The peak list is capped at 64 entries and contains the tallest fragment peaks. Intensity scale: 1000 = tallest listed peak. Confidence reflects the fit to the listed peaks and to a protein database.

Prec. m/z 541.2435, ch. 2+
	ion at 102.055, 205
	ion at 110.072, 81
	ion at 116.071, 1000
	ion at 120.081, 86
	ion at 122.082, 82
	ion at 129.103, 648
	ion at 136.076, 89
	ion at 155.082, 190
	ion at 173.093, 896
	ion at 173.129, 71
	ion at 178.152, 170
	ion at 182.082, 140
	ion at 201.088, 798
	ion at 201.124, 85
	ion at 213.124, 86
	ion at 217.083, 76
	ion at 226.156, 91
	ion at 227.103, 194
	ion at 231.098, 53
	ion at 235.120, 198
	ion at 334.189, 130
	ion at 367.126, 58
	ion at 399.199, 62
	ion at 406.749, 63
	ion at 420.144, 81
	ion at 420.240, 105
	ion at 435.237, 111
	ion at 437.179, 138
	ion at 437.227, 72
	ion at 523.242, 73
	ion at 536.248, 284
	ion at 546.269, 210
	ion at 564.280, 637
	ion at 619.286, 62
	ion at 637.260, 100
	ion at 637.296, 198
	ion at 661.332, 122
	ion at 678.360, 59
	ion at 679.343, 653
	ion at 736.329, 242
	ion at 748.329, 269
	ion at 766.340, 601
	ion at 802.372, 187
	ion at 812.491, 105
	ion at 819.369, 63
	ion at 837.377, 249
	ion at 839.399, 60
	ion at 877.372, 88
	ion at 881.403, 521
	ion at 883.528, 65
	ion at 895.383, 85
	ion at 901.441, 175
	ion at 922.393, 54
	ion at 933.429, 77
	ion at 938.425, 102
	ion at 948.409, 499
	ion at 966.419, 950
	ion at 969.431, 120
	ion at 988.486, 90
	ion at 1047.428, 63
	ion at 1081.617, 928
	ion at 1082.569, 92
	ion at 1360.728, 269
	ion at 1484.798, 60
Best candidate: AESDPHVTEP
Confidence: 99%
Modified residues: none; Chemical formula: C45H68N12O19; Error: +0.1 ppm; Explained intensity: 56%; Bonds covered: 6 of 9; Taxon: Homo sapiens; Residues whose order the peaks leave open: A1-E2, S3-D4, P5-H6
Fragment annotation:
m/z 116.071: y1 +P
m/z 679.343: y6
m/z 881.403: y8 +SD
m/z 201.088: b2 +AE
m/z 637.260: b6
m/z 736.329: b7 +V
m/z 837.377: b8 +T
m/z 966.419: b9 +E
m/z 227.103: y2-H2O
m/z 564.280: y5-H2O
m/z 661.332: y6-H2O
m/z 819.369: b8-H2O
m/z 948.409: b9-H2O
m/z 173.093: a2
m/z 938.425: a9
m/z 173.129: internal VT-CO
m/z 201.124: internal VT
m/z 217.083: internal ES
m/z 231.098: internal TE
m/z 235.120: internal PH
m/z 334.189: internal PHV
m/z 435.237: internal PHVT
m/z 437.179: internal SDPH
m/z 102.055: immonium E
m/z 110.072: immonium H

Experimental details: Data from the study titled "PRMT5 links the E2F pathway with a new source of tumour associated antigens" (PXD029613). The origin of the sample is Homo sapiens. HLA class I complexes immunoprecipitated with W6/32 antibody, eluted with acetic acid, peptides separated on ProSwift RP-1S into two pooled fractions (even/odd), label-free, Orbitrap Fusion Lumos. Sample details: strain: HCT116; material: colon cancer cells. Protease treatment was omitted before the peptides were measured. Data acquired on Orbitrap Fusion Lumos.